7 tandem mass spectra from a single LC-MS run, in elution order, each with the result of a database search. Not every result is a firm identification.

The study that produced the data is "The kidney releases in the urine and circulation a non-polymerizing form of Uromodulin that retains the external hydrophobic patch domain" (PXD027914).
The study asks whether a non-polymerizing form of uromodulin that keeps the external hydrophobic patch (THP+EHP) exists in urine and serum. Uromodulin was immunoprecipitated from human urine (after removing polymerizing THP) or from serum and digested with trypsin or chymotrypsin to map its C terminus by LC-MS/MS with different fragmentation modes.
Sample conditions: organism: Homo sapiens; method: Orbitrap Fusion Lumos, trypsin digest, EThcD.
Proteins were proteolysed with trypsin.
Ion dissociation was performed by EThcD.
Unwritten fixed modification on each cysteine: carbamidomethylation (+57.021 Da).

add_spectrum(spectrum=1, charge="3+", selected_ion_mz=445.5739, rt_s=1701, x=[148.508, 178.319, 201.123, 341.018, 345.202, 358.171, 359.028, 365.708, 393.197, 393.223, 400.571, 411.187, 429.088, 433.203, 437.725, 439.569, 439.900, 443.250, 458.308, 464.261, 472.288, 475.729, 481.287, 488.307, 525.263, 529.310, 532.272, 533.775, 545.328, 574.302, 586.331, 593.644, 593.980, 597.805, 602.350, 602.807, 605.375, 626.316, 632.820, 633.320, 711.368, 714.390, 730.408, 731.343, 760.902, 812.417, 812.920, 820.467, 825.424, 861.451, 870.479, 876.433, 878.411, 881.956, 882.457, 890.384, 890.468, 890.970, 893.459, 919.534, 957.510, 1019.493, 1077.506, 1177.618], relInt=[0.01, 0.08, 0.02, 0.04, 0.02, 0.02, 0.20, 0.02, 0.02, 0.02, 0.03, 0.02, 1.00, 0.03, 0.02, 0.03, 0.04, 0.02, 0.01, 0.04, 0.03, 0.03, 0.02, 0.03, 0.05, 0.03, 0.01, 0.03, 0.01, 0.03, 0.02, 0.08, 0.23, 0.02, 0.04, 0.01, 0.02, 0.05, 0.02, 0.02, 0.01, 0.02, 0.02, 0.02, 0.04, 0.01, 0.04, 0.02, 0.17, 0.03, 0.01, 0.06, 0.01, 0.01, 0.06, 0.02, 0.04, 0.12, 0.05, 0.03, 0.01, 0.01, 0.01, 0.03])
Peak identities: {"y3 +EER": 433.203, "y4 +V": 532.272, "z6": 731.343, "z7 +F": 878.411, "z9 +AQ": 1077.506, "b6^2": 345.202, "c4": 458.308, "c5 +F": 605.375, "c7 +TN": 820.467, "c8 +V": 919.534, "c10 +EE": 1177.618, "p-H2O^3": 439.569, "p-NH3^3": 439.900}
Candidate peptides:
1. KIAQFTNVEER | 0.90
Modifications: none; Calculated mass: 1333.6990 Da; Intensity explained: 8%; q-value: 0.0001

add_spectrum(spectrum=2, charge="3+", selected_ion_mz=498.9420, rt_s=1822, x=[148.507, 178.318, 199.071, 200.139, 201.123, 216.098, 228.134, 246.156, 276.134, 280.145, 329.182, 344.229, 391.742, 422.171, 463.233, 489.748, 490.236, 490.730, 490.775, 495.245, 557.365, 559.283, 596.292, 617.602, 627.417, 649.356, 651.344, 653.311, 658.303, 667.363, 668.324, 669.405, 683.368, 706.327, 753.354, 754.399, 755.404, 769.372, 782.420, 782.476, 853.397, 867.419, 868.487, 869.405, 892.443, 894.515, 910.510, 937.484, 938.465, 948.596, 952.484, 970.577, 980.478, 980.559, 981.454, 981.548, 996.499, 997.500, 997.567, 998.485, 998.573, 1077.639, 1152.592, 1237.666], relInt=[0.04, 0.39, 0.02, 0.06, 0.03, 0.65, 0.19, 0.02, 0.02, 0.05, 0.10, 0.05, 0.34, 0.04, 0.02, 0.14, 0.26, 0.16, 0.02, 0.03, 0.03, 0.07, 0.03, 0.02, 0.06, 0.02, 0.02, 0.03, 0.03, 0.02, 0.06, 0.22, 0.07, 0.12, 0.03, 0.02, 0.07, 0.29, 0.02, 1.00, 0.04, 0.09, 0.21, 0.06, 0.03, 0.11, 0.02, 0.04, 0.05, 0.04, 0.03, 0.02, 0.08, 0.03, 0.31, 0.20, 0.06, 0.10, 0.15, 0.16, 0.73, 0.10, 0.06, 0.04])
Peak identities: {"z7": 869.405, "z10 +LLG": 1152.592, "c3 +KPT": 344.229, "c6 +LLG": 627.417, "c9 +LAH": 948.596, "c10 +E": 1077.639, "c11 +C": 1237.666, "c12^2 +Q": 683.368, "y7-H2O": 867.419}
Candidate peptides:
1. KPTLLGLAHECQK | 0.45
2. KPTLIGLAHECQK | 0.45
Mass alone cannot separate the I and L versions.

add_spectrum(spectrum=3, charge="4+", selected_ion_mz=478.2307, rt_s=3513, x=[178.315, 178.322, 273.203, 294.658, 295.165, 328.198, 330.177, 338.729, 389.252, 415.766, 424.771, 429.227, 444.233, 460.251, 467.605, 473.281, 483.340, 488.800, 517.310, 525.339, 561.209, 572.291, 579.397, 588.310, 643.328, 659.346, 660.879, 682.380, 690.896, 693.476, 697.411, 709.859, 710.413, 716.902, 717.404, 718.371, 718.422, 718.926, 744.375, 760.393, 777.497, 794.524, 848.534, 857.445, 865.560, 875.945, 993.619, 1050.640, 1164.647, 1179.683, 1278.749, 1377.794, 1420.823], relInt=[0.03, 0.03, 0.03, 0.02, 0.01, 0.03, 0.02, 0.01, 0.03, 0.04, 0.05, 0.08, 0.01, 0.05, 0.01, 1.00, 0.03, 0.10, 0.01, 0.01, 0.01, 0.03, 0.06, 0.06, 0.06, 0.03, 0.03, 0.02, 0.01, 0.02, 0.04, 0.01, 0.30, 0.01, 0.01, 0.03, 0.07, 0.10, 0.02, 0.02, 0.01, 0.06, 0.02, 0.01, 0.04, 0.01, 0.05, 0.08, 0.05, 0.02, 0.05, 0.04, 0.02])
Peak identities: {"c5": 561.209}
Candidate peptides:
1. SM[Oxidation]DHGEASAIAAGVVWHR | 0.60
2. something else | 0.40

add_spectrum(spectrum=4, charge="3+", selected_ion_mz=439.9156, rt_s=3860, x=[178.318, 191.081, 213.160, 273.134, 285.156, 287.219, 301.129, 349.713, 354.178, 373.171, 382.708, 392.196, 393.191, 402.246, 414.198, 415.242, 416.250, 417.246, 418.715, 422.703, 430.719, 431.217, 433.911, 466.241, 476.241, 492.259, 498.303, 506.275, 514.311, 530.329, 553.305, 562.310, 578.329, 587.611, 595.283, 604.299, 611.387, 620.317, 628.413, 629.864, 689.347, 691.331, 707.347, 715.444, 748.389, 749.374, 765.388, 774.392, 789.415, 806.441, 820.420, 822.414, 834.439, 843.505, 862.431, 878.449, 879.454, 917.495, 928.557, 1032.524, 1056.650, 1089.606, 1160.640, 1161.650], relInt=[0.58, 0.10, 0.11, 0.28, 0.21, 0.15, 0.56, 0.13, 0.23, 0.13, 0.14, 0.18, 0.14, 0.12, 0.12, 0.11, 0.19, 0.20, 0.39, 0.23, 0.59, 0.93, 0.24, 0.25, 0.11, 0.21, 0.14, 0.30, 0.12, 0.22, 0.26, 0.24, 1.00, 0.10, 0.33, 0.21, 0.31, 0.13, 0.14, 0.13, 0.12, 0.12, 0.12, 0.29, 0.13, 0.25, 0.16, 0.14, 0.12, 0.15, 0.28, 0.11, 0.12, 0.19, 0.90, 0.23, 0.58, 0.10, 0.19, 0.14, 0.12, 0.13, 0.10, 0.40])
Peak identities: {"y3 +M[Oxidation]AR": 393.191, "y4 +V": 492.259, "y5 +Q": 620.317, "y6 +S": 707.347, "y6^2": 354.178, "z4": 476.241, "z5 +Q": 604.299, "z6 +S": 691.331, "z8 +LL": 917.495, "z9 +D": 1032.524, "b4": 498.303, "b5 +L": 611.387, "b6^2 +S": 349.713, "c2 +RL": 287.219, "c3 +D": 402.246, "c5 +LL": 628.413, "c6 +S": 715.444, "c7 +Q": 843.505, "c9 +VM[Oxidation]": 1089.606, "c10 +A": 1160.640, "p-H2O^3": 433.911}
Candidate peptides:
1. RLDLLSQVM[Oxidation]AR | 0.99
Modifications: oxidation on M9; Calculated mass: 1316.7235 Da; Intensity explained: 22%; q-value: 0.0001

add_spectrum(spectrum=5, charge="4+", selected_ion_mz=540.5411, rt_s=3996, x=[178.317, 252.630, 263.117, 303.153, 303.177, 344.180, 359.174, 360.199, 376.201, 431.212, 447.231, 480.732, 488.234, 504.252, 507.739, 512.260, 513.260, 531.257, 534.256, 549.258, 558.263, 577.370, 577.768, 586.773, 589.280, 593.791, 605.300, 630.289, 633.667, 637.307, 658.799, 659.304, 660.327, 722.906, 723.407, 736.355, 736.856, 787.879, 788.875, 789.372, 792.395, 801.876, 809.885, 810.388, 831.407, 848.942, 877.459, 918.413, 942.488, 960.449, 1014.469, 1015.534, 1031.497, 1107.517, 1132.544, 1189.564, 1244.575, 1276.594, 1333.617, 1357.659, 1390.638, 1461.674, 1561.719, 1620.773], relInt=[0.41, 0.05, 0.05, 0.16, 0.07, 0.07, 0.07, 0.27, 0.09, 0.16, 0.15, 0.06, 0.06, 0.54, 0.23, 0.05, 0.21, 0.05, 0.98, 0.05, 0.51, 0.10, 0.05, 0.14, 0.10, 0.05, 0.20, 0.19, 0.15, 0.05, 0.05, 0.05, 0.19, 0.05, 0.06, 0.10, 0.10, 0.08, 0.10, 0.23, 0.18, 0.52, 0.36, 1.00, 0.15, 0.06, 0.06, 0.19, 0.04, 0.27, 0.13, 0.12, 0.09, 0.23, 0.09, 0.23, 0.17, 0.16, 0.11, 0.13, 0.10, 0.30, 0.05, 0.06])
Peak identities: {"y17^3": 633.667, "z9^2": 512.260, "z10^2 +Y": 593.791, "z11^2 +S": 637.307, "z14^2 +RPG": 792.395, "c5": 577.370, "c13^2": 722.906, "c15^2 +DH": 848.942, "c16^2 +G": 877.459, "c18^2 +IY": 1015.534, "c13^2 isotope": 723.407}
Candidate peptides:
1. FLSVLRPGSYVAHDHGIYK | 0.90
Modifications: none; Calculated mass: 2158.1324 Da; Intensity explained: 8%; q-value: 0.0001
Probably co-isolated: MNLHFEELTGSGGAR [z=3] - y3 303.177, b3 359.174, y4 360.199, y5 447.231, y6 504.252, y7 605.300, b8 1014.469

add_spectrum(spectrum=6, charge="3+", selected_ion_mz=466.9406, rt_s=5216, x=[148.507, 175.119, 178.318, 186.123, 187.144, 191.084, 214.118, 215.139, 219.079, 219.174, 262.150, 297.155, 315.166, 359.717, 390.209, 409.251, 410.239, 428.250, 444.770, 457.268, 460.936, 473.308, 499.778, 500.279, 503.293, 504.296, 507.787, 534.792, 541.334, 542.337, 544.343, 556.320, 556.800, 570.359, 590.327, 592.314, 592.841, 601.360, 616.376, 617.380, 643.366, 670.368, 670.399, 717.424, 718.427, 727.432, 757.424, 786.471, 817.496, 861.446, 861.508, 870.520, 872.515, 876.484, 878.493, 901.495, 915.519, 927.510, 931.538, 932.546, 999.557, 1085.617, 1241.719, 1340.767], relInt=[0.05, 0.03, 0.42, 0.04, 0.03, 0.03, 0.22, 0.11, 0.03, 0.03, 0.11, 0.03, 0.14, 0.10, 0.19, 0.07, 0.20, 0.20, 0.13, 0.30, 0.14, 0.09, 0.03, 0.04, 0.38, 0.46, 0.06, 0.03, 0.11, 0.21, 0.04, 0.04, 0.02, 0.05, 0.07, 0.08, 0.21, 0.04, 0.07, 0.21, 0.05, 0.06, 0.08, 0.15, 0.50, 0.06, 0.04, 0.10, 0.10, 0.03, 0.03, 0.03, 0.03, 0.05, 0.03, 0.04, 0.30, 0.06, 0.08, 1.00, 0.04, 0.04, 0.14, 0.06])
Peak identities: {"y1 +R": 175.119, "y9^2": 507.787, "y11^2 +GL": 592.841, "y12^2 +T": 643.366, "z6": 727.432, "z8 +AE": 927.510, "z9^2 +A": 499.778, "z10^2 +L": 556.320, "b2 +LT": 215.139, "c5": 473.308, "c6 +A": 544.343, "c8 +EL": 786.471, "c9 +D": 901.495, "c11 +AL": 1085.617, "c12 +R": 1241.719, "z9+H": 999.557, "a2": 187.144, "p-H2O^3": 460.936}
Candidate peptides:
1. LTGLAAELDALRR | 0.99
Modifications: none; Calculated mass: 1397.7991 Da; Intensity explained: 17%; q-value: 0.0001

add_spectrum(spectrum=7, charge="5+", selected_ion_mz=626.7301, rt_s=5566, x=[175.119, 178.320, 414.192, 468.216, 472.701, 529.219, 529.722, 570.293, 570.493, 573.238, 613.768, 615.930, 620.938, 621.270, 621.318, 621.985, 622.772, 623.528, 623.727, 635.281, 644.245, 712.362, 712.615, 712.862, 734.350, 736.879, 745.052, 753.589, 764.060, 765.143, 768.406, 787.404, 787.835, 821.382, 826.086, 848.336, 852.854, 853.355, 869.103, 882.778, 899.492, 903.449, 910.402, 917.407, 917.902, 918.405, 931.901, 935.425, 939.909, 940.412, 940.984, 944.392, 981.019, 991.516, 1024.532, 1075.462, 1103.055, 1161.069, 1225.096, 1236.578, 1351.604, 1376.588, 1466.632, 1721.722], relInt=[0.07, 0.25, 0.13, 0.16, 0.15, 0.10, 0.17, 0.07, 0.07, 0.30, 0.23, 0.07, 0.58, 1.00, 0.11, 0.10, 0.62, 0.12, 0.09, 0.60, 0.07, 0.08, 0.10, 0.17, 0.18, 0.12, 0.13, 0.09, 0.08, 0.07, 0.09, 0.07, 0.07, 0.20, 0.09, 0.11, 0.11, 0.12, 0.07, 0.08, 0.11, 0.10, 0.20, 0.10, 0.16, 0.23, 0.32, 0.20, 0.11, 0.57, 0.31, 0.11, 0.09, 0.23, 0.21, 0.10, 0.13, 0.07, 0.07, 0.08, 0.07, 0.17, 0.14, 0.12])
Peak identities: {"y1 +R": 175.119, "z22^3": 787.404, "z25^3 +TAN": 882.778, "c10": 899.492, "c20^2": 981.019, "c22^2 +DE": 1103.055, "c29^3": 991.516}
Candidate peptides:
1. LGLPSTANAGGVHNLFVTHGDEDQAALLRR | 0.60
2. something else | 0.40
Probably co-isolated: QHMDDFGLNSVDDVMR [z=3] - y5 635.281, y6 734.350, y7 821.382, y8 935.425, b8 944.392